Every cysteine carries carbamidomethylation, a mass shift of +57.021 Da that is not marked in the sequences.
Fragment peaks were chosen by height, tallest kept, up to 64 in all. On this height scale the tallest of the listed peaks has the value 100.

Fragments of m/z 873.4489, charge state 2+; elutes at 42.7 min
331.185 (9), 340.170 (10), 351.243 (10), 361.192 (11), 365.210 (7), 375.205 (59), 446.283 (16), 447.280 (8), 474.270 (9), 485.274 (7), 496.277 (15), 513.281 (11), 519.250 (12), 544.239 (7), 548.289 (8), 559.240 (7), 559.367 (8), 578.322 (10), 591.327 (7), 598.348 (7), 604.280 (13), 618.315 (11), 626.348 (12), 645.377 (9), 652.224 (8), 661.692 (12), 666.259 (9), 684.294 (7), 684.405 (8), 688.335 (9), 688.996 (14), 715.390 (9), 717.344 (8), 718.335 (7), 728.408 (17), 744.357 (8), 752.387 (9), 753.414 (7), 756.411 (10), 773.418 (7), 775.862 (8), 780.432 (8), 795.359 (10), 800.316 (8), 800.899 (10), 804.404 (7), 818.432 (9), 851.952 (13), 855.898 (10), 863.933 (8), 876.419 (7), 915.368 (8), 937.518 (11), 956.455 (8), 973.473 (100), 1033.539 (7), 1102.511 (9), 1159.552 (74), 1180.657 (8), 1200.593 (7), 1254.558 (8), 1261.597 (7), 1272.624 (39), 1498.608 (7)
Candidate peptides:
1) IFNVLGEPVDNMGNVK (0.90)
Molecular formula: C77H124N20O24S
Monoisotopic mass: 1744.8818 Da
Error: +0.8 ppm
Matched intensity: 39%
Observed mass: 1744.883 Da
Residues whose order the peaks leave open: I1-N3, V9-N11, M12-K16
Fragment annotation: {"375.205": "b3+", "474.270": "b4+", "548.289": "y5+", "773.418": "b7+", "876.419": "y8+", "956.455": "y9-NH3+", "973.473": "y9+", "1102.511": "y10+", "1159.552": "y11+", "1272.624": "y12+"}

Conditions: Species: Chlamydomonas reinhardtii. Sample details: material: purified mitochondria; extract: immunoprecipitation eluate. Proteolytic enzyme: trypsin. These spectra were measured on Q Exactive.